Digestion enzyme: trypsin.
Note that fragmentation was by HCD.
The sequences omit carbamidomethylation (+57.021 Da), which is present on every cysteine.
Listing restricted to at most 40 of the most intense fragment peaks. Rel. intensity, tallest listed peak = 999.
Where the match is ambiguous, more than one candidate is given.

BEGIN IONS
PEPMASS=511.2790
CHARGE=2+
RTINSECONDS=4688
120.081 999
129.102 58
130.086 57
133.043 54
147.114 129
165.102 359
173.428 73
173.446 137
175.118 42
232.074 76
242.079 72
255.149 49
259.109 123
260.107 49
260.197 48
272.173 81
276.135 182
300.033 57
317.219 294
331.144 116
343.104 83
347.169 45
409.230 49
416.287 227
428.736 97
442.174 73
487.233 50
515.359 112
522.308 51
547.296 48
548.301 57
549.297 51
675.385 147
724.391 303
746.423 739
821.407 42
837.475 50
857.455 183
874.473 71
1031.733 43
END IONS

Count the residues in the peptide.
It has 9 residues.

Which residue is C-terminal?
K = lysine.

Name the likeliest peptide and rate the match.
FQACVVGLK
Probability: 99%
Runners-up: nothing close

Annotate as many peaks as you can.
immonium F 120.081 | y1-H2O 129.102 | y1-NH3 130.086 | immonium C(cam) 133.043 | y1 147.114 | internal AC 232.074 | b2-NH3 259.109 | internal CV 260.107 | y2 260.197 | b2 276.135 | y3 317.219 | internal ACV 331.144 | b3 347.169 | y4 416.287 | y5 515.359 | y6 675.385 | y7 746.423 | y8-NH3 857.455 | y8 874.473

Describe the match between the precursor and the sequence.
The m/z should be 511.2786 in theory, so the error is +0.8 ppm.

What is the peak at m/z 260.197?
m/z 260.197 is labelled y2, which refers to the last 2 residues (LK), charge 1+.